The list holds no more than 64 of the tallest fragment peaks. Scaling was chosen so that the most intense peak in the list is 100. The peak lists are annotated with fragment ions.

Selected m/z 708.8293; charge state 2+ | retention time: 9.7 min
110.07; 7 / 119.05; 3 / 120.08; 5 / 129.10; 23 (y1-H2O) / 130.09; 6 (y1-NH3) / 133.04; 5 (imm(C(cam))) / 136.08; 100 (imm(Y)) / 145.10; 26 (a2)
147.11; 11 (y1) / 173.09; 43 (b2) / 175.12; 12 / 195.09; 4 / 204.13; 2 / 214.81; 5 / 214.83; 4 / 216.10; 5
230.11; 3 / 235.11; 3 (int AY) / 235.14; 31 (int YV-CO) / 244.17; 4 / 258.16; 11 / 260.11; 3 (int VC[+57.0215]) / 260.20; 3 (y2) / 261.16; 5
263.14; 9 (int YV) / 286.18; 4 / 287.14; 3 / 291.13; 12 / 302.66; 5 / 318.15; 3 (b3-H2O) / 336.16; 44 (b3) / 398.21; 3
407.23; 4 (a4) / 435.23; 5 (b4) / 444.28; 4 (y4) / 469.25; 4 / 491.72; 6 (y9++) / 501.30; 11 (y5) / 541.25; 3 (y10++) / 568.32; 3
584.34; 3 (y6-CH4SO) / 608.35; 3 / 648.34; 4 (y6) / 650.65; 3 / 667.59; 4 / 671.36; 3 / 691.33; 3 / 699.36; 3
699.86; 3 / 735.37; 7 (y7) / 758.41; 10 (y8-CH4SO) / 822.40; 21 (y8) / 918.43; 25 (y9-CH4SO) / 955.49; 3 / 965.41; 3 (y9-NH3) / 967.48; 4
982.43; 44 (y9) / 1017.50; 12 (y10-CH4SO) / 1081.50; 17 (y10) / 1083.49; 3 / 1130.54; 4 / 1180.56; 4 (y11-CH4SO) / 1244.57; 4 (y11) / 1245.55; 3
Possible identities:
#1 TAYVC[+57.0215]SSM[+15.9949]GPSIK (confidence 0.99)
Mods: carbamidomethylation on C5 and oxidation on M8; Elemental formula: C59H97N15O21S2; Bond coverage: 10 of 12; Protein: Ribosomal protein (LOC100842737, I1HJY8); Protein positions: 323-335; Stretches of unproven order: T1-A2, P10-S11

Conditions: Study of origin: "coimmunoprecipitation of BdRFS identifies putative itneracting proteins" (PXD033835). The biological source of the sample is Brachypodium distachyon. Conditions of this sample: material: leaf; health: healthy; extract: co-immunoprecipitation eluate, in-gel trypsin digest. The proteins were cleaved with trypsin. The peptide ions were fragmented by HCD; the mass spectrometer was Q Exactive HF.